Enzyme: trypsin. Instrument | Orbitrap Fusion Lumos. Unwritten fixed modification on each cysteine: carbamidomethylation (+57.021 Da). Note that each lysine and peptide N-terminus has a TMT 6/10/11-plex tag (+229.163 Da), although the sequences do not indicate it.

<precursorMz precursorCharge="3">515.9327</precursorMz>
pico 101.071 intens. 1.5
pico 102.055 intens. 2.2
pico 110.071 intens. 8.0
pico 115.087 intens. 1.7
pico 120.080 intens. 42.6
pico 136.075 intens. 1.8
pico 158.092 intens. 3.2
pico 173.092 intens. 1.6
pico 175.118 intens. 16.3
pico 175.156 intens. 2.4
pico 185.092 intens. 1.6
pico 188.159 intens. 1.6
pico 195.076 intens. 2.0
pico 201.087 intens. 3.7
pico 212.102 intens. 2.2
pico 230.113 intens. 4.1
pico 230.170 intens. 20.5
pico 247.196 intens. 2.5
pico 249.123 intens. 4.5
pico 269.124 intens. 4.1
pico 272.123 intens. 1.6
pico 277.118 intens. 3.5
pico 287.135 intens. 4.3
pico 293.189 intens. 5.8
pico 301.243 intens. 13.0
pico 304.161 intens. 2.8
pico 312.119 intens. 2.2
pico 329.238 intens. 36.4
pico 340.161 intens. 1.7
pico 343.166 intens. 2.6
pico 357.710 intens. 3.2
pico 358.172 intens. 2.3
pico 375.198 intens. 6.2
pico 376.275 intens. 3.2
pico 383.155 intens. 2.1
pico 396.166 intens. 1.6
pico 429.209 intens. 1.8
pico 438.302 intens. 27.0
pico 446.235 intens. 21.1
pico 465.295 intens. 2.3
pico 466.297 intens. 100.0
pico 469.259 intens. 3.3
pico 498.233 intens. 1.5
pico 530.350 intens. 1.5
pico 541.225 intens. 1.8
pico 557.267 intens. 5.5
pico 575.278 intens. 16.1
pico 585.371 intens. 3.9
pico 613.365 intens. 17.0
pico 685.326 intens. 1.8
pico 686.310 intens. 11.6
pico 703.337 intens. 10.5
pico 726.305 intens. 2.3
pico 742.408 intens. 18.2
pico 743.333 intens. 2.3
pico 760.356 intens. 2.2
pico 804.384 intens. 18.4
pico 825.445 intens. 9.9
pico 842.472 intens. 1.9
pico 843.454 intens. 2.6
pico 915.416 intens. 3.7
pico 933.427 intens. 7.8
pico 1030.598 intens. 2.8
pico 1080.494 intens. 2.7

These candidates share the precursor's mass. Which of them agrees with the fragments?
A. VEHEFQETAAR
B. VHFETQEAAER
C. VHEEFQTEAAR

B
Matched b and y ions: 2 for A, 14 for B and 5 for C.

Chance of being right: 99%
Fragment assignments: y_1 175.118 | y_2 304.161 | y_3 375.198 | y_4 446.235 | y_5 575.278 | y_6 703.337 | y_7 804.384 | y_8 933.427 | y_9 1080.494 | b_1 329.238 | b_2 466.297 | b_3 613.365 | b_4 742.408 | b_5 843.454 | y_1-NH3 158.092 | y_2-NH3 287.135 | y_3-NH3 358.172 | y_4-NH3 429.209 | y_5-H2O 557.267 | y_6-H2O 685.326 | y_6-NH3 686.310 | y_6-H2O^2 343.166 | y_8-H2O 915.416 | b_5-H2O 825.445 | a_1 301.243 | a_2 438.302 | a_3 585.371 | internal EA-CO 173.092 | internal EA 201.087 | internal TQ-H2O 212.102 | internal TQ 230.113 | internal FE-CO 249.123 | internal EAA 272.123 | internal FE 277.118 | immonium Q 101.071 | immonium E 102.055 | immonium H 110.071 | immonium F 120.080 | cleaved tag 230.170